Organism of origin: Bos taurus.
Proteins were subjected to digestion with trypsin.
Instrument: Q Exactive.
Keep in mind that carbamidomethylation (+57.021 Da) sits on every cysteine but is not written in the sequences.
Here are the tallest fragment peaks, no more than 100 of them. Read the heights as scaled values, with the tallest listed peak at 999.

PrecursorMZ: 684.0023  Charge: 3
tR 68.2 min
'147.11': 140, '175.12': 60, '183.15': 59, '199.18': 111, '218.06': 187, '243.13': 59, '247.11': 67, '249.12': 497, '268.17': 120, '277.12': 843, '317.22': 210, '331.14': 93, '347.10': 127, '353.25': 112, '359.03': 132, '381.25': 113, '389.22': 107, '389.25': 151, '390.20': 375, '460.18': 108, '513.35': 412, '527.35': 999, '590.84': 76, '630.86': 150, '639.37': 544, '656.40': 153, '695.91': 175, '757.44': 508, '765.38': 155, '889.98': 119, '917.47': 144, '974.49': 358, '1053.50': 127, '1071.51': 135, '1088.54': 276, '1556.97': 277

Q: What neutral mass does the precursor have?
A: Result 2048.985 Da; calc: (m/z − 1.00728) × 3.

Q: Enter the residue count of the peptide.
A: It contains 18 residues.

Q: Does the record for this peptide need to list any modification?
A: Modifications to report: none.

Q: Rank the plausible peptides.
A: FELLGCELNGCTEPLGLK [0.99]

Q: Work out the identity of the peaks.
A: y1 at 147.11 | int. GC at 218.06 | int. EL at 243.13 | a2 at 249.12 | int. PLG at 268.17 | b2 at 277.12 | y3 at 317.22 | int. LGC at 331.14 | int. GCE at 347.10 | int. PLGL at 381.25 | b3 at 390.20 | int. LGCE at 460.18 | y5 at 527.35 | y6-NH3 at 639.37 | y6 at 656.40 | y7 at 757.44 | y8 at 917.47 | y9 at 974.49 | y10-NH3 at 1071.51 | y10 at 1088.54

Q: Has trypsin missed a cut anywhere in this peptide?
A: There are none.